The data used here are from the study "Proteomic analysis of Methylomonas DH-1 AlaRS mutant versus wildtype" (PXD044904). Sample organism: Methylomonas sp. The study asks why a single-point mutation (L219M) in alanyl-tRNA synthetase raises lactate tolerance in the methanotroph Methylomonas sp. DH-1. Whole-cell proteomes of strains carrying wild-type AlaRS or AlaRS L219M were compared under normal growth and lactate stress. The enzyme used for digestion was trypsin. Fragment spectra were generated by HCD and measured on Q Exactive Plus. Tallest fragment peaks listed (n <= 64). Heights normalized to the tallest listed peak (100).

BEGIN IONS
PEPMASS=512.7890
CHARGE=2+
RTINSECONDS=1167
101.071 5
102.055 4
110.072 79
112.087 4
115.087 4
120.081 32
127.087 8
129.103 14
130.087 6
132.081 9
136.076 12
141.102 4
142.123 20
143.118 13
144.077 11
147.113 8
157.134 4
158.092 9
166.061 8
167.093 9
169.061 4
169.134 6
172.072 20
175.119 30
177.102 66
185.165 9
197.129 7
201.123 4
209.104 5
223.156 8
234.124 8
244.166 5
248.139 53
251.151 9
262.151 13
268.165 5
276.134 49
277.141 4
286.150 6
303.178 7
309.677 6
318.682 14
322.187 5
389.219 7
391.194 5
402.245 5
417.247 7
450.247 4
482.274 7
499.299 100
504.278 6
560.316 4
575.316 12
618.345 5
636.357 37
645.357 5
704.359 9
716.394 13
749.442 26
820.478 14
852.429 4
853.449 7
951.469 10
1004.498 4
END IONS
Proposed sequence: [+57.0215]-FAIHPVAGR
Conf.: very likely
Not ruled out: none close
Calculated monoisotopic mass: 1023.5614 Da
Error: +2.0 ppm
Matched intensity: 66%
Cleavages seen: 7 of 8
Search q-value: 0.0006
Neutral mass: 1023.563 Da
Identified fragments: 175.119 -> y1 | 303.178 -> y3 | 402.245 -> y4 | 499.299 -> y5 | 636.357 -> y6 | 318.682 -> y6(2+) | 749.442 -> y7 | 820.478 -> y8 | 276.134 -> b2 | 389.219 -> b3 | 158.092 -> y1-NH3 | 286.150 -> y3-NH3 | 482.274 -> y5-NH3 | 177.102 -> a1 | 248.139 -> a2 | 504.278 -> prec-NH3(2+) | 169.134 -> internal PV-CO | 197.129 -> internal PV | 223.156 -> internal IH-CO | 251.151 -> internal IH | 268.165 -> internal PVA | 322.187 -> internal AIH | 110.072 -> H immonium | 112.087 -> R-NH3 immonium | 120.081 -> F immonium